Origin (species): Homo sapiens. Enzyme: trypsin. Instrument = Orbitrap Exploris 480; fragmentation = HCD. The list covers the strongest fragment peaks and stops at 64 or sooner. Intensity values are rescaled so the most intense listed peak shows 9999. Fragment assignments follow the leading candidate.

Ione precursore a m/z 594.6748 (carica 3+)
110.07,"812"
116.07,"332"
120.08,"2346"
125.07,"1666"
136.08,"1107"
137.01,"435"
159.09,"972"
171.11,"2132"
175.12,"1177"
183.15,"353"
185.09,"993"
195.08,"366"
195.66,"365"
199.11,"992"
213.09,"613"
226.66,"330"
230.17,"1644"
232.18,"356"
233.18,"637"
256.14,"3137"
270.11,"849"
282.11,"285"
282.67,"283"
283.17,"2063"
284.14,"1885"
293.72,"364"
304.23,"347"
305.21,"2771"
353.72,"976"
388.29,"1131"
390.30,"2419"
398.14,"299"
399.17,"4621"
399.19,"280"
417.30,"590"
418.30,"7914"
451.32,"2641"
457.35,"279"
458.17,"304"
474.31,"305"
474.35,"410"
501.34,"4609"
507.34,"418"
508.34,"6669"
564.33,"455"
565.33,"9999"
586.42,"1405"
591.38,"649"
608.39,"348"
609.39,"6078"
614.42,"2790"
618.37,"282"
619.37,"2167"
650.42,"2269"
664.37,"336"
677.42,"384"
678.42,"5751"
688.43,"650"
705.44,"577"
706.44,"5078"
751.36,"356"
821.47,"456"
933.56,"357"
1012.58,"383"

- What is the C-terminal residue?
  Lysine (K).

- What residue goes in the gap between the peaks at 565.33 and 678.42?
  A difference of 113.09 is observed; it matches leucine or isoleucine (L/I), residue mass 113.08.

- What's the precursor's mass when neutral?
  Evaluating 3 × (m/z − 1.00728) gives 1781.003 Da.

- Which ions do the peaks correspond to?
  159.09: immonium W
171.11: internal-PT-CO
185.09: internal-DP-CO
199.11: internal-PT
213.09: internal-DP
256.14: internal-PW-CO
284.14: internal-PW
305.21: tag ion
353.72: y4²⁺
390.30: a1
399.17: internal-PWD
418.30: b1
451.32: y1
501.34: b2-CH4SO
508.34: y2
565.33: b2
591.38: y3-H2O
609.39: y3
614.42: b3-CH4SO
650.42: a3
678.42: b3
688.43: y4-H2O
706.44: y4
821.47: y5
1012.58: b6-CH4SO

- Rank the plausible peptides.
  - (tmtpro)-IM(ox)LPWDPTGK(tmtpro), 0.99

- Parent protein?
  Small ribosomal subunit protein uS3 (RPS3, P23396), residues 188 to 197.